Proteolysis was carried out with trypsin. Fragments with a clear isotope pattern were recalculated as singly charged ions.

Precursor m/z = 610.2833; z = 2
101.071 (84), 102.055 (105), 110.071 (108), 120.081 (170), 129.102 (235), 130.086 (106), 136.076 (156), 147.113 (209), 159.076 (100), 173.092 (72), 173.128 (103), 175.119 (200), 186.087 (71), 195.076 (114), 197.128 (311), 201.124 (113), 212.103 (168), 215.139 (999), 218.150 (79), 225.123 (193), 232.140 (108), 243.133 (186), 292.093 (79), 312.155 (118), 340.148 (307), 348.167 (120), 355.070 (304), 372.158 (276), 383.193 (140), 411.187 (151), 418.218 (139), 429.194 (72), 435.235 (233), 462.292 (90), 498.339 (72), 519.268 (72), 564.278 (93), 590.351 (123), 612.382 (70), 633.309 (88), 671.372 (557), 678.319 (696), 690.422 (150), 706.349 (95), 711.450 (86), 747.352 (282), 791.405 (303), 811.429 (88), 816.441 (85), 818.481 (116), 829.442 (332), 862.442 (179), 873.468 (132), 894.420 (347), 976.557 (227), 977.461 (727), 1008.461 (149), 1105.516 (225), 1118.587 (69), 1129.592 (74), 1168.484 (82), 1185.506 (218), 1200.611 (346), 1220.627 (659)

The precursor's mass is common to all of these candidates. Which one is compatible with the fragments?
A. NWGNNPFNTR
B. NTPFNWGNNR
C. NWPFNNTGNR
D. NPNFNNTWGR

Option D. Ion matches (b and y): 2 for A, 2 for B, 2 for C and 10 for D.

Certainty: 0.99
Peak assignments: y1 175.119 | y2 232.140 | y3 418.218 | y4 519.268 | y5 633.309 | y6 747.352 | y7 894.420 | y8 1008.461 | y9 1105.516 | b2 212.103 | b2-NH3 195.076 | imm(F) 120.081